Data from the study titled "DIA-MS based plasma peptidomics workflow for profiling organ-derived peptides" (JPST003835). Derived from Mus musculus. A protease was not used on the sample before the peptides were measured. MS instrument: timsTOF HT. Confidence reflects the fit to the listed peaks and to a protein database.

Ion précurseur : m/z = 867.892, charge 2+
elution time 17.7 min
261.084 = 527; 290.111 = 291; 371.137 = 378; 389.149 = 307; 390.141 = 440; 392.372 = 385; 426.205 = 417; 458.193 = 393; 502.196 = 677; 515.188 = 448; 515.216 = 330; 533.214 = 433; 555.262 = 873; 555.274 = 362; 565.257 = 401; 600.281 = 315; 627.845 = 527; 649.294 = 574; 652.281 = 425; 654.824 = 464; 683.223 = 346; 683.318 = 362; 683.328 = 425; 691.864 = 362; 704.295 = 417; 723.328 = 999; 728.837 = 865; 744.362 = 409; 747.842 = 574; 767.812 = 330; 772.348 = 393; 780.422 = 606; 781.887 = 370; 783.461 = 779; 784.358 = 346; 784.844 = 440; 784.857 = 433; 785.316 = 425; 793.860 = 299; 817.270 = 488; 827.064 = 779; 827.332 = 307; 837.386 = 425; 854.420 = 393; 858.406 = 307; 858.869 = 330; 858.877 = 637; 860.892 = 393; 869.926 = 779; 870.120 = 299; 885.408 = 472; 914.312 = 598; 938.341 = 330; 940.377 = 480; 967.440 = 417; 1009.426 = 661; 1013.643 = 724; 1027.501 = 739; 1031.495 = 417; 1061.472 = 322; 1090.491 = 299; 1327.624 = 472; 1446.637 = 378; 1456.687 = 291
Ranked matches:
* SAMANGIEKEPEAQEM	fairly high
Molecular formula: C70H115N19O28S2
Bond coverage: 4 of 15
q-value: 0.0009
Protein match: Septin-9 (Septin9, Q80UG5)
Position in protein: 568-583
Organism: Mus musculus
Order not fixed by the main ion series: S1-M3, A4-I7, E8-E10, P11-Q14, E15-M16
Peaks accounted for:
* 723.328 = y13++
* 728.837 = b14++
* 858.877 = prec-H2O++
* 885.408 = b9-NH3
* 515.188 = b6-NH3
* 784.844 = b15-NH3++
* 784.857 = b15-H2O++ 13C
* 704.295 = y6
* 1031.495 = b10
* 458.193 = int EAQE
* 784.358 = b15-H2O++
* 389.149 = y3-H2O
* 1090.491 = y9
* 290.111 = b3
* 1456.687 = b14